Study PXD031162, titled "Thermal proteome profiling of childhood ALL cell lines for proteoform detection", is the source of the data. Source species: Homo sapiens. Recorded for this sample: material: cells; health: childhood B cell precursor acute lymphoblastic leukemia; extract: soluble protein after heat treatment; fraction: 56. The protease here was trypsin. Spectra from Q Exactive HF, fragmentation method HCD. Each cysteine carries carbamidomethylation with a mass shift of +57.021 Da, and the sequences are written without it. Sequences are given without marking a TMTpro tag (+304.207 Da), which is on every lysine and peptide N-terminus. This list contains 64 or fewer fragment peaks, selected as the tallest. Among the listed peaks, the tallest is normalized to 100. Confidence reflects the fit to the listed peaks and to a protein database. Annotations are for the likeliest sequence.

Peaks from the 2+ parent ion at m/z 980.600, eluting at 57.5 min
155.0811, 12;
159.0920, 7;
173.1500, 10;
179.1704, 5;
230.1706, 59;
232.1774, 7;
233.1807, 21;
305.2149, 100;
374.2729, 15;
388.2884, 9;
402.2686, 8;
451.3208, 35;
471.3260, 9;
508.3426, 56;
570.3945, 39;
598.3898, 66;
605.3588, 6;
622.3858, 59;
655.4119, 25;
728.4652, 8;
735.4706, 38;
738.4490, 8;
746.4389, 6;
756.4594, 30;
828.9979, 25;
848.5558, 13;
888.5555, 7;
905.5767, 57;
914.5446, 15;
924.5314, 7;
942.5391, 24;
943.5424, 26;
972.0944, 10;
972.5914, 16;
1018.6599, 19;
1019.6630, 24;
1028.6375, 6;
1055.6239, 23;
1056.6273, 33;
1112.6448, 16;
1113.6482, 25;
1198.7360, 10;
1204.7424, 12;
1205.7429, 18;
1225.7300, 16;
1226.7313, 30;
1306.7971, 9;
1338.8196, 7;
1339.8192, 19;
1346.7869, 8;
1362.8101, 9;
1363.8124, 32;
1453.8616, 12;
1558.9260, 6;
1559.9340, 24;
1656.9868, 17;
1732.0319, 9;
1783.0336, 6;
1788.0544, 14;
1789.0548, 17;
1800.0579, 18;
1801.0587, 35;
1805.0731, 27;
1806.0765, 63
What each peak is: y1 451.3208 | y2 508.3426 | y3 622.3858 | y4 735.4706 | y5 848.5558 | y6 905.5767 | y7 1018.6599 | y8 1204.7424 | y10 1362.8101 | y12 1558.9260 | b1 402.2686 | b3 598.3898 | b4 655.4119 | b5 756.4594 | b6 942.5391 | b7 1055.6239 | b8 1112.6448 | b9 1225.7300 | b10 1338.8196 | y3-NH3 605.3588 | y6-NH3 888.5555 | b5-H2O 738.4490 | b6-H2O 924.5314 | a1 374.2729 | a2 471.3260 | a3 570.3945 | a5 728.4652 | a6 914.5446 | precursor-NH3^2 972.0944 | immonium W 159.0920 | whole tag 305.2149 | b6 isotope 943.5424 | precursor-NH3^2 isotope 972.5914 | y7 isotope 1019.6630
Best hit: PPVGTWLGLLNGK
Chance of being right: 99%
Next best: none close
Modified residues: only the fixed ones | Elemental formula: C80[13C]14H152N18[15N]4O22 | Calculated monoisotopic mass: 1959.1803 Da | Share of listed intensity explained: 58% | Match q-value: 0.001 | From protein: SAM and SH3 domain-containing protein 3 (SASH3, O75995) | Measured neutral mass: 1959.185 Da